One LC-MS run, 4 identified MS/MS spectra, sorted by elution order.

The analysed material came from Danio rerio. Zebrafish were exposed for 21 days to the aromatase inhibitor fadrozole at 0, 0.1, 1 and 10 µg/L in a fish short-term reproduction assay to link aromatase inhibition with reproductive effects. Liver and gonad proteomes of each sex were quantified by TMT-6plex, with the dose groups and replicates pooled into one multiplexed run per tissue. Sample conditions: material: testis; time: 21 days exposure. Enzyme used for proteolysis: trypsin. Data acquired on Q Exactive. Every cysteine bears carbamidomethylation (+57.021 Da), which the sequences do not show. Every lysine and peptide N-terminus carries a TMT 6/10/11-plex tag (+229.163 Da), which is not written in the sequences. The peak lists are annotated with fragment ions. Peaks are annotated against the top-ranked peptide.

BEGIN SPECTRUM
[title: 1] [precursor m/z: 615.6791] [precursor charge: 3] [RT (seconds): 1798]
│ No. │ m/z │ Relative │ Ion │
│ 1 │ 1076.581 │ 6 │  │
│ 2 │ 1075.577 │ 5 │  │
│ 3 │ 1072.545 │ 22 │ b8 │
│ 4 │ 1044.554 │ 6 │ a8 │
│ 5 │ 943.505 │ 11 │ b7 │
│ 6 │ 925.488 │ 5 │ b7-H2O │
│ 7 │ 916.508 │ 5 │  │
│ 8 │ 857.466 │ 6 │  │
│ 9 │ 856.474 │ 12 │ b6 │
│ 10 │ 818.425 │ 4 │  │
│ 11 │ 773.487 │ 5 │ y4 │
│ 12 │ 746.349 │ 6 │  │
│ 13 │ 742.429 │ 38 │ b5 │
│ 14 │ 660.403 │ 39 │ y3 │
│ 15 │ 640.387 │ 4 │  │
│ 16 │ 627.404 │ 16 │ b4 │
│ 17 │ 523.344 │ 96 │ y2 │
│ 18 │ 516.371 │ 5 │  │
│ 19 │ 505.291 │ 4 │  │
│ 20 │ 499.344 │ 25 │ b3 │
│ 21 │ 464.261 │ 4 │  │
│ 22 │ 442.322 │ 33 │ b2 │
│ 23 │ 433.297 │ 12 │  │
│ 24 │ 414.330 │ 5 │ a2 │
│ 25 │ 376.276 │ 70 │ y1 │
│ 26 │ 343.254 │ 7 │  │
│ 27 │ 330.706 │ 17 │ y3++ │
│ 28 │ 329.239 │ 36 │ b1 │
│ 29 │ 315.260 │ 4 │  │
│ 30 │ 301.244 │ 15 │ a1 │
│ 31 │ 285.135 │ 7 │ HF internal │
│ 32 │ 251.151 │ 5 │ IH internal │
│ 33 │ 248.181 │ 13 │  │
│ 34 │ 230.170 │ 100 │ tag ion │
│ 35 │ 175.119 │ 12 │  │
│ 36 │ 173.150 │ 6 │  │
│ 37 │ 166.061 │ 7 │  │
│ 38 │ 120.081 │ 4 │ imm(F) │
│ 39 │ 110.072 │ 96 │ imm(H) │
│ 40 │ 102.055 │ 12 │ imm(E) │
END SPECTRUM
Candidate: VIGQDNSEIHFK (high)
Formula: C77[13C]8H135N19[15N]2O24 | Error: -2.3 ppm | Share of listed intensity explained: 86% | From protein: Small ubiquitin-related modifier 1 (sumo1, Q7SZR5)

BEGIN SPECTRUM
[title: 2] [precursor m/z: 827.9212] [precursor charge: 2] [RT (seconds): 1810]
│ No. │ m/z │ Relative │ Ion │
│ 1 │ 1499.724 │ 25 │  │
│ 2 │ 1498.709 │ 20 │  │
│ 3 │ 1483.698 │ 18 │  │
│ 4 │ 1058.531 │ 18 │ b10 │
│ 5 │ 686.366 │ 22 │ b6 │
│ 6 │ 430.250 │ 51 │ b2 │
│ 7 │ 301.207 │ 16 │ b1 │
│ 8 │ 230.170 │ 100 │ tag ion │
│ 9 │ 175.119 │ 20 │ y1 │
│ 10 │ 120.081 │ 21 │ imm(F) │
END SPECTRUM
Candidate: AEAGAGAATEFQFR (fairly high)
Formula: C70[13C]4H112N19[15N]O23 | Error: -2.1 ppm | Share of listed intensity explained: 80% | From protein: Ribosomal protein S10 (rps10, Q7T1J9)

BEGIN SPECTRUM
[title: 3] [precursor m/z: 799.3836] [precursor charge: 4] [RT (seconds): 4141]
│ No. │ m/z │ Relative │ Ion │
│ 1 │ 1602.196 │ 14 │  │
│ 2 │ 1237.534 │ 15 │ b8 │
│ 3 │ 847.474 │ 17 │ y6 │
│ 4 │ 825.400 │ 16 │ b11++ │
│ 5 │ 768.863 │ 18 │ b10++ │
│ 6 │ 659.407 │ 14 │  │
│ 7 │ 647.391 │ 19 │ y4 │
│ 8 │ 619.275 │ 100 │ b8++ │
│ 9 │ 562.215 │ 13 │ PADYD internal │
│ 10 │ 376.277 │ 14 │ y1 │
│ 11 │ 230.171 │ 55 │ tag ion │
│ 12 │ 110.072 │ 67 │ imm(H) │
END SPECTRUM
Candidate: MDREETMDWILPADYDHAEAEAK (fairly high)
Formula: C133[13C]8H214N32[15N]2O46S2 | Error: -1.5 ppm | Share of listed intensity explained: 92% | From protein: Calumenin-A (calua, Q6IQP3)

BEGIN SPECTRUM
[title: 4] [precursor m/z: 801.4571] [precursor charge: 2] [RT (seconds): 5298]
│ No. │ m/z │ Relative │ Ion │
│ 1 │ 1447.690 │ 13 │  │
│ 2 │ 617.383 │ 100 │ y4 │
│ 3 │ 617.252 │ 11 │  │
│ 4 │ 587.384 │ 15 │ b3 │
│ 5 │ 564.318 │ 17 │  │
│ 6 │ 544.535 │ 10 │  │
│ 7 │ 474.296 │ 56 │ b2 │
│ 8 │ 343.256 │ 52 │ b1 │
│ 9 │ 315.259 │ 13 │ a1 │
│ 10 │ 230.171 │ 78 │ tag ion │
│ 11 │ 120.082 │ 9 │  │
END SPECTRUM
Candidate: IMLPWDPSGK (fairly high)
Formula: C69[13C]8H122N14[15N]2O18S | Error: -3.5 ppm | Share of listed intensity explained: 84% | From protein: DNA-(apurinic or apyrimidinic site) lyase (rps3, Q7ZVD9)